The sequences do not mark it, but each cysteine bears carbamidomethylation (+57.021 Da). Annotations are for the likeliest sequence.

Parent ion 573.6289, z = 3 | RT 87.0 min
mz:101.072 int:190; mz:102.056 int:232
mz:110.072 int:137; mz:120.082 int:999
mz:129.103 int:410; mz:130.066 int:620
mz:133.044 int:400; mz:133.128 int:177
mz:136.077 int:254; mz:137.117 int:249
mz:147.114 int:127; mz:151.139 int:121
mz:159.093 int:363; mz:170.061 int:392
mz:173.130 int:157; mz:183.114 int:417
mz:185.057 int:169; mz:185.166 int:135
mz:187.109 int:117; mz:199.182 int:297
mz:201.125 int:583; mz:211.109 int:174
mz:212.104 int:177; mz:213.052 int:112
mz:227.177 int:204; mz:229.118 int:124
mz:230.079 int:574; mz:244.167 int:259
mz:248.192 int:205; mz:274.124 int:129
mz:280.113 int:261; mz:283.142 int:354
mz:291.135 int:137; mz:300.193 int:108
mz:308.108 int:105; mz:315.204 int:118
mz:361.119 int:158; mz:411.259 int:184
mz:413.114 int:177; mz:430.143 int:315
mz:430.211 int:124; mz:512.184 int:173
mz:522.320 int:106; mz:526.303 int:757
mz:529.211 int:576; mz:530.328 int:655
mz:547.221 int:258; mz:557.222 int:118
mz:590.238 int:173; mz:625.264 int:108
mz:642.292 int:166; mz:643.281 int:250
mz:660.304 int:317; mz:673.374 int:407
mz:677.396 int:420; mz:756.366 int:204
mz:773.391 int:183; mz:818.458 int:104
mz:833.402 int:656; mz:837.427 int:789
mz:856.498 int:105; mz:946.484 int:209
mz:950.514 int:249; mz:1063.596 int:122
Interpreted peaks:
120.082 → imm(F)
129.103 → y1-H2O+
133.044 → imm(C(cam))
147.114 → y1+
213.052 → b2-NH3+
230.079 → b2+
244.167 → y2+
283.142 → int. PNA
300.193 → int. SVI
315.204 → y3+
361.119 → b3+
430.143 → b4-H2O+
430.211 → int. FPNA
526.303 → y5+
529.211 → b5-H2O+
547.221 → b5+
642.292 → b6-H2O+
643.281 → b6-NH3+
660.304 → b6+
673.374 → y6+
756.366 → b7-NH3+
773.391 → b7+
833.402 → y7+
946.484 → y8+
Best candidate: DNMSVILICFPNAPK (high)
Mods: only the fixed ones | Share of listed intensity explained: 46% | Backbone bonds with an ion: 11 of 14 | Protein match: Protein phosphatase 1A (PPM1A, P35813) | Location: 282-296 | Species: Homo sapiens | Neutral mass: 1717.865 Da | Residues the ladder does not order: D1-N2, S4-V5, P11-N12

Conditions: The sample material stems from Homo sapiens. Experimental condition: extract: whole proteome; method: triplex SILAC (light/medium/heavy), basic reversed-phase fractionation, Q Exactive; silac mix: light DMSO, medium lenalidomide 1 uM, heavy lenalidomide 10 uM; fraction: 22. Peptides were generated by digestion with trypsin. Precursor fragmentation: HCD.